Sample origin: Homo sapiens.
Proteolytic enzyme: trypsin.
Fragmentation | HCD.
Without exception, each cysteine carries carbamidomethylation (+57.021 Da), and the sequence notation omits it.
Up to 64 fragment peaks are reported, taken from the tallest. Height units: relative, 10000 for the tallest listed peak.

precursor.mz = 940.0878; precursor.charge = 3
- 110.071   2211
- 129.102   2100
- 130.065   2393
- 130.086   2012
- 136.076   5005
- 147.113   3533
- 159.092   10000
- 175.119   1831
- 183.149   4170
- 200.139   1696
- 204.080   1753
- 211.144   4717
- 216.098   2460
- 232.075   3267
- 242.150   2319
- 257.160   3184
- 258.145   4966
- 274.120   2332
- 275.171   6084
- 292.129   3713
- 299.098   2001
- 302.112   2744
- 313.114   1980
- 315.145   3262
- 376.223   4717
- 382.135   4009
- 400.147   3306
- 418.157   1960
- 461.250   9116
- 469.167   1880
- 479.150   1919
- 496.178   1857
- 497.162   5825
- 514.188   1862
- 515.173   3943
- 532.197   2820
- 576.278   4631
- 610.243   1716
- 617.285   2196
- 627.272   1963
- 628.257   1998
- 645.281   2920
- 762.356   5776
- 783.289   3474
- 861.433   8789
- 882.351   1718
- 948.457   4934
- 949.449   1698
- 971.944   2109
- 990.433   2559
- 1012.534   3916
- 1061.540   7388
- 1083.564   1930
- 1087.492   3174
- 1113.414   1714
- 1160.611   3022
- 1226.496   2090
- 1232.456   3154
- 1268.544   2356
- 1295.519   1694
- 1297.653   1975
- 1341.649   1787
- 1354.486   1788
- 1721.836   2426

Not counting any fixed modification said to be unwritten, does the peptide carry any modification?
Yes. To be listed: deamidation on N2.

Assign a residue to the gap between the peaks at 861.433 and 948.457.
A residue mass of 87.032, that of serine (S), matches the observed gap of 87.024.

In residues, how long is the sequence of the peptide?
25 residues.

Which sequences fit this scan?
#1 SN[+0.9840]GGTNLCAVDDSNDHVLSVWDWQK (confidence 0.99)

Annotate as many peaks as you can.
110.071 → H immonium
129.102 → y1-H2O
130.086 → y1-NH3
147.113 → y1
159.092 → W immonium
204.080 → internal CA-CO
216.098 → internal TN
232.075 → internal CA
257.160 → y2-H2O
258.145 → y2-NH3
274.120 → internal LC
275.171 → y2
299.098 → b4-H2O
302.112 → internal WD
315.145 → internal WQ
400.147 → b5-H2O
418.157 → b5
461.250 → y3
514.188 → b6-H2O
515.173 → b6-NH3
532.197 → b6
576.278 → y4
617.285 → a7
627.272 → b7-H2O
628.257 → b7-NH3
645.281 → b7
762.356 → y5
861.433 → y6
948.457 → y7
971.944 → y16++
1061.540 → y8
1087.492 → y18++
1160.611 → y9
1297.653 → y10

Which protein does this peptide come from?
Echinoderm microtubule-associated protein-like 1 (EML1, O00423), residues 336 to 360.

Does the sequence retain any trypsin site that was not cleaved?
No site was missed.

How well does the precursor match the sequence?
Theoretical m/z = 940.0840, thus error = +4.1 ppm.

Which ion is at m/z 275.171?
m/z: 275.171 | Ion: y2 | Description: the last 2 residues (QK), charge 1+